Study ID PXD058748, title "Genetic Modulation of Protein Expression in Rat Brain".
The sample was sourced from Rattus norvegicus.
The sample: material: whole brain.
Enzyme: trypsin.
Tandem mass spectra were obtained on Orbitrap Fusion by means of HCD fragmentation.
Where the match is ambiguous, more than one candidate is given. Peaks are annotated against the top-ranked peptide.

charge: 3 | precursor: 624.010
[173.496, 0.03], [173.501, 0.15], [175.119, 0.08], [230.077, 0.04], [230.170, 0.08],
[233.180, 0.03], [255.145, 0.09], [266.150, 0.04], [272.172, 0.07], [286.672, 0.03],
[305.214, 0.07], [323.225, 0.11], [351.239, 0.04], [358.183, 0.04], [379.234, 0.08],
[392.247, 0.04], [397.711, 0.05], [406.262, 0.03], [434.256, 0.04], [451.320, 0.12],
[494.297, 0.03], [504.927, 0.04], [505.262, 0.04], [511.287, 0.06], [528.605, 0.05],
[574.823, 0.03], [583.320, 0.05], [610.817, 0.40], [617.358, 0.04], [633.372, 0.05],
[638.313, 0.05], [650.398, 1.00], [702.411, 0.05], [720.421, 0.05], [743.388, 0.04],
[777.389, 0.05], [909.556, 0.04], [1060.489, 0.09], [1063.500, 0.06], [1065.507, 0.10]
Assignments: 175.12 is y1; 272.17 is y2; 650.40 is y6; 392.25 is b1; 638.31 is b3; 397.71 is b4²⁺; 610.82 is b8²⁺; 743.39 is b11²⁺; 255.15 is y2-NH3; 633.37 is y6-NH3; 777.39 is b4-NH3; 266.15 is int(PPA); 379.23 is int(PPAL); 305.21 is cleaved tag
Ranking:
1. [TMTpro]-SMDRPLTDPPALPR | high
Modifications: a TMTpro tag on the N-terminus; Formula: C75[13C]7H137N21[15N]2O24S; Monoisotopic mass: 1869.0103 Da; Matched intensity: 59%; Bonds covered: 7 of 13; Residues the ladder does not order: M2-D3, P5-D8, P9-A11